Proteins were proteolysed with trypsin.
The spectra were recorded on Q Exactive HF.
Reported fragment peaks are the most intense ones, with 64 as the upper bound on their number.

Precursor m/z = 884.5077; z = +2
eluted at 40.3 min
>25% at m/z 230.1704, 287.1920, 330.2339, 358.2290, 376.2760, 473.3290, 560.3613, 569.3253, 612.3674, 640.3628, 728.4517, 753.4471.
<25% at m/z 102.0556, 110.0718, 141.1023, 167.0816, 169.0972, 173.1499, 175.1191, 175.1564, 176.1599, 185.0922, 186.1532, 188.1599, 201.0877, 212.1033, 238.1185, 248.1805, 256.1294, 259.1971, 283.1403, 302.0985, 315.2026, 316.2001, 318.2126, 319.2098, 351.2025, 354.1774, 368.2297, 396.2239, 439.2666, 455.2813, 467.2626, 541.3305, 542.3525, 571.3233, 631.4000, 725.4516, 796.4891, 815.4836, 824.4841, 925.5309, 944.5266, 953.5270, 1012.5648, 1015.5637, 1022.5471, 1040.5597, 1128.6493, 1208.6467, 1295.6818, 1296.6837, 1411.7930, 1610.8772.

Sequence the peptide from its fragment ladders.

At charge 2+, a precursor m/z of 884.5077 gives a neutral mass of 1767.001 Da.

y fragments, read from the C-terminus, starting with one water and one proton (19.018):
y1 376.2760: +357.2582 = K(+229.16)
y2 473.3290: +97.0530 = P
y3 560.3613: +87.0323 = S
y4 631.4000: +71.0387 = A
y5 728.4517: +97.0517 = P
y6 815.4836: +87.0319 = S
y7 944.5266: +129.0430 = E
y8 1015.5637: +71.0371 = A
y9 1128.6493: +113.0856 = L/I
From the final y ion to the full peptide (MH+): 639.36 = a gap (residues unknown)

b series | from N-terminus | start H+ (1.007):
b1 287.1920: +286.1847 = G with the terminal +229.16
b2 358.2290: +71.0370 = A
b3 455.2813: +97.0523 = P
b4 569.3253: +114.0440 = N
b5 640.3628: +71.0375 = A
b6 753.4471: +113.0843 = L/I
b7 824.4841: +71.0370 = A
b8 953.5270: +129.0429 = E
b9 1040.5597: +87.0327 = S
b11 1208.6467: +168.0870 = possibly A + P
b12 1295.6818: +87.0351 = S
Last b ion to whole peptide (MH+, less water): 454.32 = possibly K(+229.16) + P

So the match is (+229.16)-GAPNALAESPASPK(+229.16), and its mass works out to 1766.993 Da. Note that the steps do not separate L from I.

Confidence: very high
Fragment matches:
- 376.2760: y1 +K(+229.16)
- 473.3290: y2 +P
- 560.3613: y3 +S
- 631.4000: y4 +A
- 728.4517: y5 +P
- 815.4836: y6 +S
- 944.5266: y7 +E
- 1015.5637: y8 +A
- 1128.6493: y9 +L
- 287.1920: b1 +(+229.16)-G
- 358.2290: b2 +A
- 455.2813: b3 +P
- 569.3253: b4 +N
- 640.3628: b5 +A
- 753.4471: b6 +L
- 824.4841: b7 +A
- 953.5270: b8 +E
- 1040.5597: b9 +S
- 1208.6467: b11 +PA
- 1295.6818: b12 +S
- 542.3525: y3-18
- 1022.5471: b9-18
- 259.1971: a1
- 330.2339: a2
- 541.3305: a4
- 612.3674: a5
- 725.4516: a6
- 796.4891: a7
- 925.5309: a8
- 1012.5648: a9
- 141.1023: int(AP-28)
- 167.0816: int(SP-18)
- 169.0972: int(AP)
- 185.0922: int(SP)
- 201.0877: int(AE)
- 212.1033: int(PN)
- 238.1185: int(SPA-18)
- 256.1294: int(SPA)
- 283.1403: int(APN)
- 354.1774: int(APNA)
- 396.2239: int(PNAL)
- 467.2626: int(PNALA)
- 102.0556: imm. E
- 230.1704: intact tag
- 1296.6837: b12 isotope